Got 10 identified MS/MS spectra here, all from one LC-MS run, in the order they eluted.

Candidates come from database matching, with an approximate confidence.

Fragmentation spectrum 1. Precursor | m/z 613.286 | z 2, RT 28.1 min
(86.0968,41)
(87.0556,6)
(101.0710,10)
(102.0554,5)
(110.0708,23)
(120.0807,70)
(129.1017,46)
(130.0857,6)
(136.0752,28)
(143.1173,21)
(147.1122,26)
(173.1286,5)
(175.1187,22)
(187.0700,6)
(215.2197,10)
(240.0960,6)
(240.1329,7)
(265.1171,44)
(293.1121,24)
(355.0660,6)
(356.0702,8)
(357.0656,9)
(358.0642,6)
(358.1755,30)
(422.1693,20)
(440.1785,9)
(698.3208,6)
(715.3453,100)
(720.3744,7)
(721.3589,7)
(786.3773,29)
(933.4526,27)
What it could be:
  EYFAPNQSNR: high
PTMs: none
Matched intensity: 64%
Neutral mass: 1224.557 Da
Matched peaks:
| m/z | ion |
|---|---|
| 175.1187 | y1 |
| 715.3453 | y6 |
| 358.1755 | y6++ |
| 786.3773 | y7 |
| 933.4526 | y8 |
| 293.1121 | b2 |
| 440.1785 | b3 |
| 698.3208 | y6-NH3 |
| 422.1693 | b3-H2O |
| 102.0554 | a1 |
| 265.1171 | a2 |
| 87.0556 | immonium N |
| 101.0710 | immonium Q |
| 120.0807 | immonium F |
| 136.0752 | immonium Y |

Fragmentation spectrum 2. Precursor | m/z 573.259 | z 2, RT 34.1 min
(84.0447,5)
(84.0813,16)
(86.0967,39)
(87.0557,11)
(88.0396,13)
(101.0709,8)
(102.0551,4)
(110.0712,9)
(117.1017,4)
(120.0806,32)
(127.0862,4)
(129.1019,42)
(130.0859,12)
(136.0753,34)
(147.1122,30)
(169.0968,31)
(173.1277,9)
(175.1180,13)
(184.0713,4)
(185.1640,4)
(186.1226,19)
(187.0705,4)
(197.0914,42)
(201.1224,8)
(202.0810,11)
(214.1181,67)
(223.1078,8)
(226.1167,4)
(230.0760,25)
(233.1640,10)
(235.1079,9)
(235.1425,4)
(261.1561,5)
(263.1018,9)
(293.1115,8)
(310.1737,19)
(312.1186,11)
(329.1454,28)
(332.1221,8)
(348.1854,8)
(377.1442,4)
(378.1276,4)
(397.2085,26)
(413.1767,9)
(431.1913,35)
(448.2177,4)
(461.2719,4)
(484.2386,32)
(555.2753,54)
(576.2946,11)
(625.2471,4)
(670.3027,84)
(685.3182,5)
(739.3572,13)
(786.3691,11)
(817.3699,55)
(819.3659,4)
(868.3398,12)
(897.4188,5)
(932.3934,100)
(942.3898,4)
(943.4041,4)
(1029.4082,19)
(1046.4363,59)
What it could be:
  VNDFDASSYK: very high
PTMs: none
Matched intensity: 73%
Neutral mass: 1144.503 Da
Matched peaks:
| m/z | ion |
|---|---|
| 147.1122 | y1 |
| 310.1737 | y2 |
| 397.2085 | y3 |
| 484.2386 | y4 |
| 555.2753 | y5 |
| 670.3027 | y6 |
| 817.3699 | y7 |
| 932.3934 | y8 |
| 1046.4363 | y9 |
| 214.1181 | b2 |
| 329.1454 | b3 |
| 129.1019 | y1-H2O |
| 130.0859 | y1-NH3 |
| 1029.4082 | y9-NH3 |
| 197.0914 | b2-NH3 |
| 312.1186 | b3-NH3 |
| 186.1226 | a2 |
| 202.0810 | internal ND-CO |
| 230.0760 | internal ND |
| 235.1079 | internal DF-CO |
| 263.1018 | internal DF |
| 377.1442 | internal NDF |
| 378.1276 | internal DFD |
| 84.0813 | immonium K-NH3 |
| 87.0557 | immonium N |
| 88.0396 | immonium D |
| 120.0806 | immonium F |
| 136.0753 | immonium Y |
Likely co-fragmented peptide: GEHTEAEGGIYDISNK, charge 3, m/z 573.93; its peaks: b2 187.0705, y2 261.1561, y3 348.1854, y4 461.2719, y5 576.2946, y6 739.3572, b9 868.3398

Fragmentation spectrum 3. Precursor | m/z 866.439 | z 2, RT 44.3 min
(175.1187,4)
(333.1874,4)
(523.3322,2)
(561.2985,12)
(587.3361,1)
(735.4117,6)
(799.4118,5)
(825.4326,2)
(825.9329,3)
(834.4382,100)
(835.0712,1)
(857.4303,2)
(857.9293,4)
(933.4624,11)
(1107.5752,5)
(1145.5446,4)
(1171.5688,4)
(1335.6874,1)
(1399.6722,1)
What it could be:
  IGIM(ox)RPDGSIDVESAR: high
PTMs: oxidation on M4
Matched intensity: 96%
Neutral mass: 1730.863 Da
Matched peaks:
| m/z | ion |
|---|---|
| 175.1187 | y1 |
| 333.1874 | y3 |
| 561.2985 | y5 |
| 933.4624 | y9 |
| 1145.5446 | y11 |
| 587.3361 | b5 |
| 799.4118 | b7 |
| 1171.5688 | b11 |
| 523.3322 | b5-CH4SO |
| 735.4117 | b7-CH4SO |
| 1107.5752 | b11-CH4SO |
| 1335.6874 | b13-CH4SO |
| 834.4382 | parent-CH4SO++ |
| 857.4303 | parent-H2O++ |
| 857.9293 | parent-NH3++ |

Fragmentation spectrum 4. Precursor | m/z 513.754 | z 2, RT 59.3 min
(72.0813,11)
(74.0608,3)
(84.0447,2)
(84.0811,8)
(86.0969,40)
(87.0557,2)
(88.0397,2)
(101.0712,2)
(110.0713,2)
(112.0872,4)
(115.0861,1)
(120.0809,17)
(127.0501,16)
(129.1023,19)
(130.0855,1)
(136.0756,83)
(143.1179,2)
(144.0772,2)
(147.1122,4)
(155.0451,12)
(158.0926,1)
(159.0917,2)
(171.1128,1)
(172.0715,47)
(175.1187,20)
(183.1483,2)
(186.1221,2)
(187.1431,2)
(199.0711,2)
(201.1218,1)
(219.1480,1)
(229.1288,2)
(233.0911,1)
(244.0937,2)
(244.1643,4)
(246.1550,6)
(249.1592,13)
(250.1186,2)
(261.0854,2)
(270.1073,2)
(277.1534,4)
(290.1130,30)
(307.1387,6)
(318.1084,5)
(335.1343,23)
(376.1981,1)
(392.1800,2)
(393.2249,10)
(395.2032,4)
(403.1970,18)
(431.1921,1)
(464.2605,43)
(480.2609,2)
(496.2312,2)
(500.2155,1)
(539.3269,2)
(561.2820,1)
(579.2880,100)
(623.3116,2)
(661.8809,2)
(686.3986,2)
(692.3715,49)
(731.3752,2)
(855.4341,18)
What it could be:
  GNYLDAFAR: very high
PTMs: none
Matched intensity: 76%
Neutral mass: 1025.493 Da
Matched peaks:
| m/z | ion |
|---|---|
| 175.1187 | y1 |
| 246.1550 | y2 |
| 393.2249 | y3 |
| 464.2605 | y4 |
| 579.2880 | y5 |
| 692.3715 | y6 |
| 855.4341 | y7 |
| 172.0715 | b2 |
| 335.1343 | b3 |
| 158.0926 | y1-NH3 |
| 229.1288 | y2-NH3 |
| 376.1981 | y3-NH3 |
| 561.2820 | y5-H2O |
| 155.0451 | b2-NH3 |
| 318.1084 | b3-NH3 |
| 431.1921 | b4-NH3 |
| 144.0772 | a2 |
| 307.1387 | a3 |
| 249.1592 | internal YL-CO |
| 277.1534 | internal YL |
| 392.1800 | internal YLD |
| 86.0969 | immonium L/I |
| 87.0557 | immonium N |
| 88.0397 | immonium D |
| 112.0872 | immonium R-NH3 |
| 120.0809 | immonium F |
| 136.0756 | immonium Y |

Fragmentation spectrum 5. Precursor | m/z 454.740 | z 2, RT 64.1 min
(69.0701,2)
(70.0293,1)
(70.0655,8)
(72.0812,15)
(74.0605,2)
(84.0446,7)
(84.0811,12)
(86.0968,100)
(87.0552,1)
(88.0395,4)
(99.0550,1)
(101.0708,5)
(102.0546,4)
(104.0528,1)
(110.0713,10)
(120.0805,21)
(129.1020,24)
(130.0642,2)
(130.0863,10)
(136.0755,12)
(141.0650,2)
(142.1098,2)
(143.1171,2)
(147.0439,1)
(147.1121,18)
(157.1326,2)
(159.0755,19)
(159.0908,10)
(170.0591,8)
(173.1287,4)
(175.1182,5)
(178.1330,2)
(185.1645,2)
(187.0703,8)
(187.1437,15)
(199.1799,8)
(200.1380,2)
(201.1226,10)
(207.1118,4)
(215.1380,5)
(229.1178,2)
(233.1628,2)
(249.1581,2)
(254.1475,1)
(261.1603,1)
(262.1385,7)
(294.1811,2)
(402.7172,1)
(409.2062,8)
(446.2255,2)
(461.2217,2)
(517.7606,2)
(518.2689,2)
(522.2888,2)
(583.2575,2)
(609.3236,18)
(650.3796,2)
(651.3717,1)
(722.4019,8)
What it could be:
  DAISLFDK: very high
PTMs: none
Matched intensity: 63%
Neutral mass: 907.465 Da
Matched peaks:
| m/z | ion |
|---|---|
| 147.1121 | y1 |
| 262.1385 | y2 |
| 409.2062 | y3 |
| 522.2888 | y4 |
| 609.3236 | y5 |
| 722.4019 | y6 |
| 187.0703 | b2 |
| 129.1020 | y1-H2O |
| 130.0863 | y1-NH3 |
| 88.0395 | a1 |
| 159.0755 | a2 |
| 446.2255 | parent-NH3++ |
| 173.1287 | internal IS-CO |
| 201.1226 | internal IS |
| 233.1628 | internal LF-CO |
| 261.1603 | internal LF |
| 84.0811 | immonium K-NH3 |
| 86.0968 | immonium L/I |
| 120.0805 | immonium F |

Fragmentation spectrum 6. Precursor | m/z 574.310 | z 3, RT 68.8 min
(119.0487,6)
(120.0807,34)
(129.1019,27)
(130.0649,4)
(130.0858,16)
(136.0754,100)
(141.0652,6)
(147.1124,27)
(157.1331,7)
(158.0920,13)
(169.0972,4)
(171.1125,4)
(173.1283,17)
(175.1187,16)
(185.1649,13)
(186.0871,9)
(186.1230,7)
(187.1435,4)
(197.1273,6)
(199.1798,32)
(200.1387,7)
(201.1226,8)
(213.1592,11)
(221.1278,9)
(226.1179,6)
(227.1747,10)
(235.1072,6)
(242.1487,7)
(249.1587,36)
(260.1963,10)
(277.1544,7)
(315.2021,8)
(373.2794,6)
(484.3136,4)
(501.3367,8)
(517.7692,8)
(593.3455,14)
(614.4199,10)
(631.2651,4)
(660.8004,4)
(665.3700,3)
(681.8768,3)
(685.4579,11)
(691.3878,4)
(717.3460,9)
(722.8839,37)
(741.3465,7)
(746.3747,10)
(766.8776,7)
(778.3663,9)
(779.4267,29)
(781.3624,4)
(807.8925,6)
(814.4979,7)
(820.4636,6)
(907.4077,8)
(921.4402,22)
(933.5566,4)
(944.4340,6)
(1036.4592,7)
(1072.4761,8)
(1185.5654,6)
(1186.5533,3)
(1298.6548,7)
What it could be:
  YLDRTEEEALQLIK: very high
PTMs: none
Matched intensity: 55%
Neutral mass: 1719.908 Da
Matched peaks:
| m/z | ion |
|---|---|
| 147.1124 | y1 |
| 260.1963 | y2 |
| 373.2794 | y3 |
| 187.1435 | y3++ |
| 501.3367 | y4 |
| 614.4199 | y5 |
| 685.4579 | y6 |
| 814.4979 | y7 |
| 665.3700 | y11++ |
| 722.8839 | y12++ |
| 779.4267 | y13++ |
| 277.1544 | b2 |
| 778.3663 | b6 |
| 907.4077 | b7 |
| 1036.4592 | b8 |
| 129.1019 | y1-H2O |
| 130.0858 | y1-NH3 |
| 484.3136 | y4-NH3 |
| 249.1587 | a2 |
| 199.1798 | internal LI-CO |
| 227.1747 | internal LI |
| 242.1487 | internal LQ |
| 136.0754 | immonium Y |

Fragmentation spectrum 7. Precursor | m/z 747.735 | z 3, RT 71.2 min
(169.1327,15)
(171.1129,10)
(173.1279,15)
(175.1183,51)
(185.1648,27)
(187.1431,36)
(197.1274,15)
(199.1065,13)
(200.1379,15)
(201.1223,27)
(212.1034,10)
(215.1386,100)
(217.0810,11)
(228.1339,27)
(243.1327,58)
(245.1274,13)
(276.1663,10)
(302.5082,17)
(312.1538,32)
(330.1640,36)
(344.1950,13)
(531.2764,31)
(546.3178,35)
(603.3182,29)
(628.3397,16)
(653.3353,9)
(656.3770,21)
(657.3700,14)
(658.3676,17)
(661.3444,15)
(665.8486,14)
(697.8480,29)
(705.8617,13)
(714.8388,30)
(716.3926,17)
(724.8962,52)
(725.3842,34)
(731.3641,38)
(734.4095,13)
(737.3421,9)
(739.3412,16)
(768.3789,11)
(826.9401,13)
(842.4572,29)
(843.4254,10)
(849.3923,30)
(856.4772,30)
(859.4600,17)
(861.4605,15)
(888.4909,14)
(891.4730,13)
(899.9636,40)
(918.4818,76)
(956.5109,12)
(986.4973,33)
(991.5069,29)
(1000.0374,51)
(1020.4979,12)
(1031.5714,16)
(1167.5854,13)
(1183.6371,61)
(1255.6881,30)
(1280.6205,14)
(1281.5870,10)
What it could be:
  LESLFLQHNQIGSLDGTLQK: high
PTMs: none
Matched intensity: 38%
Neutral mass: 2240.183 Da
Matched peaks:
| m/z | ion |
|---|---|
| 546.3178 | y5 |
| 661.3444 | y6 |
| 861.4605 | y8 |
| 918.4818 | y9 |
| 1031.5714 | y10 |
| 705.8617 | y13++ |
| 899.9636 | y16++ |
| 956.5109 | y17++ |
| 1000.0374 | y18++ |
| 243.1327 | b2 |
| 330.1640 | b3 |
| 628.3397 | y12-H2O++ |
| 891.4730 | y16-NH3++ |
| 991.5069 | y18-NH3++ |
| 312.1538 | b3-H2O |
| 653.3353 | b11-H2O++ |
| 725.3842 | b13-H2O++ |
| 215.1386 | a2 |

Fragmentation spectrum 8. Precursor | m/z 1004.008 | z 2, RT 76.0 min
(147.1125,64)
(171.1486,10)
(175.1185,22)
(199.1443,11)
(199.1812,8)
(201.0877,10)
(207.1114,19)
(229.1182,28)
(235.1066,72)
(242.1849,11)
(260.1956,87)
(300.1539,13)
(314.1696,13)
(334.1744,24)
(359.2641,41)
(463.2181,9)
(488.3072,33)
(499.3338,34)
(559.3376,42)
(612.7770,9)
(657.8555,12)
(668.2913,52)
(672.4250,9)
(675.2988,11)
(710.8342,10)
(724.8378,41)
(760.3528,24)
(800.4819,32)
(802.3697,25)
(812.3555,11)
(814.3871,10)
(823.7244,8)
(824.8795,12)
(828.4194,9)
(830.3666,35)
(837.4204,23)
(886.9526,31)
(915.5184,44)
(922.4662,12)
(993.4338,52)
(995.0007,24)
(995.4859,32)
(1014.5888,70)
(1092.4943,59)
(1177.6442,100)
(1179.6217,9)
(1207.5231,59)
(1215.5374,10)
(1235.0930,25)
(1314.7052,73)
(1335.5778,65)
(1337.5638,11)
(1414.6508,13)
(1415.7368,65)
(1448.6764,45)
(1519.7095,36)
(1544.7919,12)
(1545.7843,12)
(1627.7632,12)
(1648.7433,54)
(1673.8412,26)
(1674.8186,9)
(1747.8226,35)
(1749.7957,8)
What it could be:
  YAVEETHYVDQIAEVLK: very high
PTMs: none
Matched intensity: 88%
Neutral mass: 2006.001 Da
Matched peaks:
| m/z | ion |
|---|---|
| 147.1125 | y1 |
| 260.1956 | y2 |
| 359.2641 | y3 |
| 488.3072 | y4 |
| 559.3376 | y5 |
| 672.4250 | y6 |
| 800.4819 | y7 |
| 915.5184 | y8 |
| 1014.5888 | y9 |
| 1177.6442 | y10 |
| 1314.7052 | y11 |
| 657.8555 | y11++ |
| 1415.7368 | y12 |
| 1544.7919 | y13 |
| 1673.8412 | y14 |
| 837.4204 | y14++ |
| 886.9526 | y15++ |
| 922.4662 | y16++ |
| 235.1066 | b2 |
| 334.1744 | b3 |
| 463.2181 | b4 |
| 830.3666 | b7 |
| 993.4338 | b8 |
| 1092.4943 | b9 |
| 1207.5231 | b10 |
| 1335.5778 | b11 |
| 668.2913 | b11++ |
| 1448.6764 | b12 |
| 724.8378 | b12++ |
| 1519.7095 | b13 |
| 760.3528 | b13++ |
| 1648.7433 | b14 |
| 824.8795 | b14++ |
| 1747.8226 | b15 |
| 242.1849 | y2-H2O |
| 828.4194 | y14-H2O++ |
| 675.2988 | b6-H2O |
| 812.3555 | b7-H2O |
| 207.1114 | a2 |
| 802.3697 | a7 |
| 995.0007 | parent-H2O++ |
| 995.4859 | parent-NH3++ |
| 201.0877 | internal AE |
| 229.1182 | internal VE |
| 300.1539 | internal AVE |
| 314.1696 | internal IAE |
| 1545.7843 | y13 isotope |

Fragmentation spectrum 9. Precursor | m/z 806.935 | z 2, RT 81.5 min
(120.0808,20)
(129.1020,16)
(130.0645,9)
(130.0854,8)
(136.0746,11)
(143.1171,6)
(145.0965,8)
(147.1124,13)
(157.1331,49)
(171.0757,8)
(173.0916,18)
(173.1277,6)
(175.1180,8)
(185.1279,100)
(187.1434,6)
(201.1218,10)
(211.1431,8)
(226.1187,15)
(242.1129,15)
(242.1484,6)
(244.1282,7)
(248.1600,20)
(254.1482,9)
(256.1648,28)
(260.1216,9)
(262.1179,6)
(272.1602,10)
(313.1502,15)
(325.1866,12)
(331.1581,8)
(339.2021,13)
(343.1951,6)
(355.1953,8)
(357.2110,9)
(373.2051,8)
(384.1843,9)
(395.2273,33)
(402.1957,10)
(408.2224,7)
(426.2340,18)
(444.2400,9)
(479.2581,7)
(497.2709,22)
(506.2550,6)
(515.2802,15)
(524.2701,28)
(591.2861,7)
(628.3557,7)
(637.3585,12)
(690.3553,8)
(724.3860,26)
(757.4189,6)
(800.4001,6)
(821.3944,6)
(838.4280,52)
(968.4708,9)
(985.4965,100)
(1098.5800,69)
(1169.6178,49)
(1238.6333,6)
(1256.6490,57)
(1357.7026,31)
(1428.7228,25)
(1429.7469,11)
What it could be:
  LAATSALFNSLEFTK: very high
PTMs: none
Matched intensity: 85%
Neutral mass: 1611.855 Da
Matched peaks:
| m/z | ion |
|---|---|
| 147.1124 | y1 |
| 248.1600 | y2 |
| 395.2273 | y3 |
| 524.2701 | y4 |
| 637.3585 | y5 |
| 724.3860 | y6 |
| 838.4280 | y7 |
| 985.4965 | y8 |
| 1098.5800 | y9 |
| 1169.6178 | y10 |
| 1256.6490 | y11 |
| 1357.7026 | y12 |
| 1428.7228 | y13 |
| 185.1279 | b2 |
| 256.1648 | b3 |
| 357.2110 | b4 |
| 444.2400 | b5 |
| 515.2802 | b6 |
| 129.1020 | y1-H2O |
| 130.0854 | y1-NH3 |
| 506.2550 | y4-H2O |
| 821.3944 | y7-NH3 |
| 968.4708 | y8-NH3 |
| 1238.6333 | y11-H2O |
| 339.2021 | b4-H2O |
| 426.2340 | b5-H2O |
| 497.2709 | b6-H2O |
| 757.4189 | b8-H2O |
| 157.1331 | a2 |
| 145.0965 | internal AT-CO |
| 173.0916 | internal AT |
| 173.1277 | internal SL-CO |
| 201.1218 | internal SL |
| 226.1187 | internal AAT-H2O |
| 242.1129 | internal ATS-H2O |
| 244.1282 | internal AAT |
| 254.1482 | internal SAL-H2O |
| 260.1216 | internal ATS |
| 262.1179 | internal FN |
| 272.1602 | internal SAL |
| 331.1581 | internal AATS |
| 373.2051 | internal TSAL |
| 120.0808 | immonium F |

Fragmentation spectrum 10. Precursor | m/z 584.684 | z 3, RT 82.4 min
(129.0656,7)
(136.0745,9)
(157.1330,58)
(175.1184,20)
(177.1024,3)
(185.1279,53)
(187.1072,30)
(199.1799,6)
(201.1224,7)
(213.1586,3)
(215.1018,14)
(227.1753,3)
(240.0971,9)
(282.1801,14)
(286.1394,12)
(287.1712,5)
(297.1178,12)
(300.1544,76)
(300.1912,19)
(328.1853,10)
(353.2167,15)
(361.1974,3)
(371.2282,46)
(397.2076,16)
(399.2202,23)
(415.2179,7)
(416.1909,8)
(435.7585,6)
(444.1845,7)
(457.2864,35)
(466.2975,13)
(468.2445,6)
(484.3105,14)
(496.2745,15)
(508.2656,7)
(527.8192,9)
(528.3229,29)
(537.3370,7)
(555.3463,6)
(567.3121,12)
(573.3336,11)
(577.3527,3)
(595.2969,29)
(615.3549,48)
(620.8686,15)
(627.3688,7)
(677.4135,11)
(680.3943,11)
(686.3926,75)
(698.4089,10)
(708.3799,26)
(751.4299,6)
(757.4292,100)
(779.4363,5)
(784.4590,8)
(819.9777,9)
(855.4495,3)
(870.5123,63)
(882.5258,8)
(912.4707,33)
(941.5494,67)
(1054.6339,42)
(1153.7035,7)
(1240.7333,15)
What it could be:
  LADVISVLALAASAPGKR: very high
PTMs: none
Matched intensity: 76%
Neutral mass: 1751.030 Da
Matched peaks:
| m/z | ion |
|---|---|
| 175.1184 | y1 |
| 457.2864 | y4 |
| 528.3229 | y5 |
| 615.3549 | y6 |
| 686.3926 | y7 |
| 757.4292 | y8 |
| 870.5123 | y9 |
| 435.7585 | y9++ |
| 941.5494 | y10 |
| 1054.6339 | y11 |
| 527.8192 | y11++ |
| 1153.7035 | y12 |
| 577.3527 | y12++ |
| 1240.7333 | y13 |
| 620.8686 | y13++ |
| 677.4135 | y14++ |
| 784.4590 | y16++ |
| 819.9777 | y17++ |
| 185.1279 | b2 |
| 300.1544 | b3 |
| 399.2202 | b4 |
| 698.4089 | b7 |
| 882.5258 | b9 |
| 680.3943 | b7-H2O |
| 157.1330 | a2 |
| 371.2282 | a4 |
| 187.1072 | internal SV |
| 201.1224 | internal IS |
| 213.1586 | internal VI |
| 215.1018 | internal DV |
| 282.1801 | internal VIS-H2O |
| 286.1394 | internal ADV |
| 300.1912 | internal VIS |
| 328.1853 | internal DVI |
| 415.2179 | internal DVIS |
Likely co-fragmented peptide: EQGFLSFWR, charge 2, m/z 585.29; its peaks: y2 361.1974, y3 508.2656, y4 595.2969, y5 708.3799, y6 855.4495, y7 912.4707

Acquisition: The origin of the sample is Nasonia vitripennis. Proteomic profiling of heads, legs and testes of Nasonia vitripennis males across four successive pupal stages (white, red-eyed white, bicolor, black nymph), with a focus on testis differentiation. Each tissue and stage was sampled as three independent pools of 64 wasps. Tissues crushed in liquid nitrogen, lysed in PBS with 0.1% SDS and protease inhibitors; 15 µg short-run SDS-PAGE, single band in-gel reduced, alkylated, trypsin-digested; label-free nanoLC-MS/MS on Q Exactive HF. The peptides result from digestion with trypsin. Instrument = Q Exactive HF.